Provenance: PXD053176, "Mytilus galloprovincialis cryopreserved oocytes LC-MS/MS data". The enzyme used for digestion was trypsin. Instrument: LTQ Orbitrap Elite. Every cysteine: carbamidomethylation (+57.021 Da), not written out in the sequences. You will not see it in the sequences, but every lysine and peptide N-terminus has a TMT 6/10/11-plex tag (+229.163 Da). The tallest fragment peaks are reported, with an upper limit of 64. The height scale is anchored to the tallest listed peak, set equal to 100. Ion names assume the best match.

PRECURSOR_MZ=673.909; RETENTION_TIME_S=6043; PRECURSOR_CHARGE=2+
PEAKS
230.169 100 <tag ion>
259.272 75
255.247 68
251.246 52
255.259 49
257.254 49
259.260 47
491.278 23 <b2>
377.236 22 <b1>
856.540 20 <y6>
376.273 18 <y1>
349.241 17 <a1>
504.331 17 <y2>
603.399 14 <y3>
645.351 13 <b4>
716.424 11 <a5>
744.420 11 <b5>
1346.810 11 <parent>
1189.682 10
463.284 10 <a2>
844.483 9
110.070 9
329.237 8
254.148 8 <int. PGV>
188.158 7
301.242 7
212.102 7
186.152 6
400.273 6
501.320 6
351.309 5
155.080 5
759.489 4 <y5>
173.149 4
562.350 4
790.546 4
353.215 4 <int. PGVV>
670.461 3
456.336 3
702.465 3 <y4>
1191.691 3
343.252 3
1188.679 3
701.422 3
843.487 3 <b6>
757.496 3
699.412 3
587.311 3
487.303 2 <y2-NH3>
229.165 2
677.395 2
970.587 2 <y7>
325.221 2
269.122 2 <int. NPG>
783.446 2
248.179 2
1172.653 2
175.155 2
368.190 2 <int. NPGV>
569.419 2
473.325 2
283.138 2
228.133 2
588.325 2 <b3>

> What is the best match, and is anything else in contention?
FNPGVVQK
Conf.: high, 99%

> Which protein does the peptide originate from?
alpha-L-fucosidase (MGAL_10B020614, A0A8B6BNN3), residues 285 to 292; number of other genes with the same peptide: 1.

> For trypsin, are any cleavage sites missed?
None.